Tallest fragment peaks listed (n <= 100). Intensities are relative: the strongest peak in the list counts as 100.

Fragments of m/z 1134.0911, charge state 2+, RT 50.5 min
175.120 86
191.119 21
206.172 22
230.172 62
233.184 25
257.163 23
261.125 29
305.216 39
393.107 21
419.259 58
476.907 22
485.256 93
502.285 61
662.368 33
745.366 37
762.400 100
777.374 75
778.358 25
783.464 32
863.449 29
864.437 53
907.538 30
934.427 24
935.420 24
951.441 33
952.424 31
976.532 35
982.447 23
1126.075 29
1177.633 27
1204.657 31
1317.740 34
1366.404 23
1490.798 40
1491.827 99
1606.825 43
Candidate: [+304.2071]-NQDDSSLLNLTPYPMVR, high
Modified residues: a TMTpro tag on the N-terminus; Calculated monoisotopic mass: 2266.1588 Da; Error: +3.9 ppm; Matched intensity: 50%; Cleavages seen: 8 of 16
Ions assigned: y1 +R = 175.120; y4 +PMV = 502.285; y6 +PY = 762.400; y7 +T = 863.449; y8 +L = 976.532; y13 = 1490.798; b1 +[+304.2071]-N = 419.259; b4 +QDD = 777.374; b6 +SS = 951.441; y2-NH3 = 257.163; y4-NH3 = 485.256; y6-NH3 = 745.366; int(PY) = 261.125; tag ion = 305.216

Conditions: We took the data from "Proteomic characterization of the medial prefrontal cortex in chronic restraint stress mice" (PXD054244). Sample species: Mus musculus. Conditions of this sample: material: medial prefrontal cortex. Protease for the digest: trypsin. Measurements were performed with Orbitrap Fusion Lumos as the instrument.